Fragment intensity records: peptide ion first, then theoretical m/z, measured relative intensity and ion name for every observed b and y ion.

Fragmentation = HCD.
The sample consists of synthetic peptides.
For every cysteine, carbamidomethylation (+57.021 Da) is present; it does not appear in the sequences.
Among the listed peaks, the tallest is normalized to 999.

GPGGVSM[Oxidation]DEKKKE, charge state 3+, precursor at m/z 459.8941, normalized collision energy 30
148.060[30] [y1]
155.081[190] [b2]
212.103[60] [b3]
269.124[30] [b4]
276.155[90] [y2]
331.198[40] [y5 2+]
368.193[20] [b5]
404.250[40] [y3]
462.229[20] [y7 2+]
505.745[200] [y8 2+]
532.345[40] [y4]
555.279[80] [y9 2+]
583.790[150] [y10 2+]
612.300[999] [y11 2+]
660.827[20] [y12 2+]
661.388[30] [y5]
776.415[40] [y6]
923.450[20] [y7]
1010.482[30] [y8]

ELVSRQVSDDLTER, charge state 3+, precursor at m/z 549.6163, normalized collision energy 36
175.119[350] [y1]
243.134[150] [b2]
304.162[110] [y2]
405.209[430] [y3]
518.293[619] [y4]
609.807[90] [y10 2+]
633.320[529] [y5]
653.323[879] [y11 2+]
702.857[999] [y12 2+]
713.394[30] [b6]
748.347[400] [y6]
759.400[100] [y13 2+]
835.379[669] [y7]
934.448[80] [y8]
1062.506[70] [y9]

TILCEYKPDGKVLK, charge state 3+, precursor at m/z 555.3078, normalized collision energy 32
147.113[350] [y1]
215.139[470] [b2]
260.197[280] [y2]
328.223[40] [b3]
359.265[60] [y3]
378.734[50] [y7 2+]
442.782[30] [y8 2+]
488.254[10] [b4]
524.313[30] [y9 2+]
544.382[130] [y5]
588.835[100] [y10 2+]
617.296[10] [b5]
653.329[20] [b11 2+]
659.409[30] [y6]
668.850[519] [y11 2+]
725.392[999] [y12 2+]
756.461[519] [y7]
781.934[50] [y13 2+]
884.556[100] [y8]
1047.620[90] [y9]
1176.662[80] [y10]

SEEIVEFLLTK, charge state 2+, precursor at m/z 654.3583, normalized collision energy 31
147.113[70] [y1]
217.082[999] [b2]
248.160[200] [y2]
346.124[909] [b3]
361.245[210] [y3]
425.258[30] [y7 2+]
459.209[190] [b4]
474.329[130] [y4]
558.277[30] [b5]
621.397[280] [y5]
687.320[10] [b6]
750.440[500] [y6]
834.388[10] [b7]
849.508[909] [y7]
962.592[370] [y8]
1091.635[390] [y9]

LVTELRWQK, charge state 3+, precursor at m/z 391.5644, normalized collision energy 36
138.089[30] [y2 2+]
147.113[410] [y1]
213.160[150] [b2]
275.171[40] [y2]
365.722[70] [y5 2+]
430.243[70] [y6 2+]
461.251[50] [y3]
480.767[180] [y7 2+]
556.334[200] [b5]
617.352[210] [y4]
730.436[999] [y5]
859.478[639] [y6]
960.526[450] [y7]

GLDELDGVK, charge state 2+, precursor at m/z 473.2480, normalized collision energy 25
147.113[30] [y1]
171.113[230] [b2]
286.140[70] [b3]
303.203[50] [y3]
388.195[30] [y7 2+]
415.182[20] [b4]
418.230[50] [y4]
444.737[30] [y8 2+]
531.314[110] [y5]
660.356[150] [y6]
775.383[999] [y7]

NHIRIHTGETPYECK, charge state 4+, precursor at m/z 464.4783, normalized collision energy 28
147.113[90] [y1]
252.109[160] [b2]
291.500[10] [b7 3+]
307.143[340] [y2]
310.507[10] [b8 3+]
348.655[859] [y5 2+]
353.521[90] [b9 3+]
365.193[30] [b3]
386.222[140] [b6 2+]
387.204[100] [b10 3+]
399.179[40] [y6 2+]
419.555[20] [b11 3+]
436.186[280] [y3]
436.746[80] [b7 2+]
465.257[240] [b8 2+]
529.778[999] [b9 2+]
580.302[619] [b10 2+]
599.249[679] [y4]
634.378[30] [b5]
696.302[549] [y5]
710.360[20] [b12 2+]
771.437[80] [b6]
797.350[20] [y6]

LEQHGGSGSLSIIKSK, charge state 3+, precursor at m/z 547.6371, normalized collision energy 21
147.113[40] [y1]
234.145[120] [y2]
243.134[300] [b2]
294.708[30] [y5 2+]
338.224[470] [y6 2+]
362.240[150] [y3]
371.193[110] [b3]
394.766[140] [y7 2+]
427.194[140] [b9 2+]
438.282[40] [y8 2+]
475.324[569] [y4]
483.736[260] [b10 2+]
508.251[50] [b4]
527.252[260] [b11 2+]
538.819[40] [y11 2+]
567.330[320] [y12 2+]
583.794[90] [b12 2+]
588.408[360] [y5]
635.859[430] [y13 2+]
675.440[999] [y6]
699.889[659] [y14 2+]
747.899[60] [b15 2+]
764.410[190] [y15 2+]
788.524[60] [y7]
853.380[350] [b9]
966.464[190] [b10]
1053.496[110] [b11]

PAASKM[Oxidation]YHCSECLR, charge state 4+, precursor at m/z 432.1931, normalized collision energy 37
169.097[589] [b2]
175.119[999] [y1]
240.134[370] [b3]
288.203[380] [y2]
327.166[120] [b4]
448.234[889] [y3]
451.713[60] [b8 2+]
455.261[50] [b5]
481.203[280] [y7 2+]
562.734[50] [y8 2+]
577.276[370] [y4]
602.297[50] [b6]
664.308[689] [y5]
700.299[50] [y10 2+]
824.339[739] [y6]
961.398[220] [y7]
1124.461[100] [y8]

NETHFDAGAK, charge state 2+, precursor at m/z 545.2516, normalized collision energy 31
147.113[480] [y1]
218.150[140] [y2]
244.093[609] [b2]
275.171[160] [y3]
345.140[160] [b3]
346.208[999] [y4]
373.185[529] [y7 2+]
423.709[899] [y8 2+]
436.680[10] [b8 2+]
461.235[340] [y5]
482.199[170] [b4]
488.230[190] [y9 2+]
608.304[979] [y6]
629.268[130] [b5]
744.295[330] [b6]
745.363[879] [y7]
815.332[70] [b7]
846.410[879] [y8]
872.353[190] [b8]
943.390[160] [b9]
975.453[50] [y9]

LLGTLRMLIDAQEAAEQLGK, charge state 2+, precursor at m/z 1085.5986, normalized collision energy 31
147.113[250] [y1]
204.134[500] [y2]
317.218[624] [y3]
445.277[375] [y4]
574.320[375] [y5]
645.357[250] [y6]
663.384[250] [b12 2+]
716.394[250] [y7]
727.905[500] [b13 2+]
763.424[375] [b14 2+]
863.464[250] [b16 2+]
898.554[250] [b8]
1011.638[500] [b9]
1044.532[500] [y10]
1126.665[999] [b10]
1325.761[250] [b12]
1454.804[500] [b13]
1525.841[250] [b14]
1725.920[250] [b16]

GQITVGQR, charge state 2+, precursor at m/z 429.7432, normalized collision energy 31
175.119[110] [y1]
186.087[709] [b2]
299.171[40] [b3]
360.199[330] [y3]
400.219[20] [b4]
459.267[310] [y4]
560.315[999] [y5]
673.399[699] [y6]